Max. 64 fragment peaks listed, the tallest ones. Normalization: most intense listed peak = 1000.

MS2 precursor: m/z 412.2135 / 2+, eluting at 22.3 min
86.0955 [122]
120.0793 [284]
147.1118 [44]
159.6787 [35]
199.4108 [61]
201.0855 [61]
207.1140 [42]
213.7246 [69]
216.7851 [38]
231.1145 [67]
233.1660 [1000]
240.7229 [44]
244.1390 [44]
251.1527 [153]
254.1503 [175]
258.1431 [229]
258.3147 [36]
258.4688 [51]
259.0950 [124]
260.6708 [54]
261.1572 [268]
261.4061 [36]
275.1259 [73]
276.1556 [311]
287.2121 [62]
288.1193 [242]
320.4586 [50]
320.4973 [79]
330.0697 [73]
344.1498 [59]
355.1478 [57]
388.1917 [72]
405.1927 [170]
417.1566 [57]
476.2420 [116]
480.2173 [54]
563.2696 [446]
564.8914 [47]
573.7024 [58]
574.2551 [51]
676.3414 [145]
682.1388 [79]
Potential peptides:
1. FLSAEEK [high]
Modifications: none
Monoisotopic mass: 822.4123 Da
Mass error: +0.1 ppm
Explained intensity: 65%
Cleavages seen: 6 of 6
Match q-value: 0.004
Neutral mass: 822.412 Da
Specificity: one end was not made by the enzyme
Matched peaks: 147.1118 is y1, 276.1556 is y2, 405.1927 is y3, 476.2420 is y4, 563.2696 is y5, 676.3414 is y6, 261.1572 is b2, 258.1431 is y2-H2O, 233.1660 is a2, 201.0855 is internal AE, 288.1193 is internal SAE, 417.1566 is internal SAEE, 86.0955 is imm L/I, 120.0793 is imm F

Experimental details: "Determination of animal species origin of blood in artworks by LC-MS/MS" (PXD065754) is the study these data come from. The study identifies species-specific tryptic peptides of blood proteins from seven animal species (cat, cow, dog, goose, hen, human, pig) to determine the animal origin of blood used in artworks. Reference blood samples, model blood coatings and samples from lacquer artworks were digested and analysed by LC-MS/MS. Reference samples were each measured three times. Tryptic digestion (2 h, 25 °C, 50 mM NH4HCO3), C18 cleanup, dried; nanoLC on PepMap C18 trap and analytical column, formic acid water/acetonitrile gradient, ESI-Q-TOF MS/MS in positive mode, data-dependent top-10 fragmentation. Sample details: extract: tryptic peptide digest. Cleaved with trypsin. The mass spectrometer was timsTOF HT.